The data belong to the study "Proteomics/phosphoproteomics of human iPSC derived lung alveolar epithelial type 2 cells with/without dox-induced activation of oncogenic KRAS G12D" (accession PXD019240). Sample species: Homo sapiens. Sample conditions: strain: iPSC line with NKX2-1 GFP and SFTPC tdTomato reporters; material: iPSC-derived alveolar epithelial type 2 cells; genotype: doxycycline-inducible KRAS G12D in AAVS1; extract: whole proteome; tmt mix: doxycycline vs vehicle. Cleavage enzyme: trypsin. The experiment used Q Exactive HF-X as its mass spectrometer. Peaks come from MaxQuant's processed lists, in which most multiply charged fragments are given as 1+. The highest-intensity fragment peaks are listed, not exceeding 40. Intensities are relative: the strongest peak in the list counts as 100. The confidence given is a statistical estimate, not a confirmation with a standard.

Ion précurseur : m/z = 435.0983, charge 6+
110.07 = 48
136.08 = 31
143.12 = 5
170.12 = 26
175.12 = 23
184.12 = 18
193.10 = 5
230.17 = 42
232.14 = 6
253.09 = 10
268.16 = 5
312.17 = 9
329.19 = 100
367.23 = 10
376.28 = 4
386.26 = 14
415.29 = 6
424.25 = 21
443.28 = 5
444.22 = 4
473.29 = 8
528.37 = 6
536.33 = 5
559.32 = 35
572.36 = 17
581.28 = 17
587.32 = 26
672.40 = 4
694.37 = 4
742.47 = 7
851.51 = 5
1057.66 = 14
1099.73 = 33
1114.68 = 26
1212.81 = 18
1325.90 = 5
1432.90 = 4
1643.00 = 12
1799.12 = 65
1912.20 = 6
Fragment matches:
175.12	y1 +R
232.14	y2 +G
329.19	y3 +P
444.22	y4 +D
581.28	y5 +H
694.37	y6 +I
367.23	b1 +(tmt)-H
184.12	b1++
424.25	b2 +G
587.32	b3 +Y
1057.66	b5 +IK(tmt)
1114.68	b6 +G
1799.12	b10
1912.20	b11 +I
312.17	y3-NH3
559.32	a3
253.09	internal HD
415.29	internal K(tmt)G
473.29	internal K(tmt)D
528.37	internal IK(tmt)G
572.36	internal VK(tmt)D
110.07	imm(H)
136.08	imm(Y)
230.17	whole tag
Best hit: (tmt)-HGYIK(tmt)GIVK(tmt)DIIHDPGR - 99%
Elemental formula: C111[13C]12H200N29[15N]3O29
Precursor mass error: -0.4 ppm
Protein match: Large ribosomal subunit protein uL2 (RPL8, P62917)
Location: 38-54
Protein's organism: Homo sapiens
Residues whose order the peaks leave open: I4-K5, I7-D10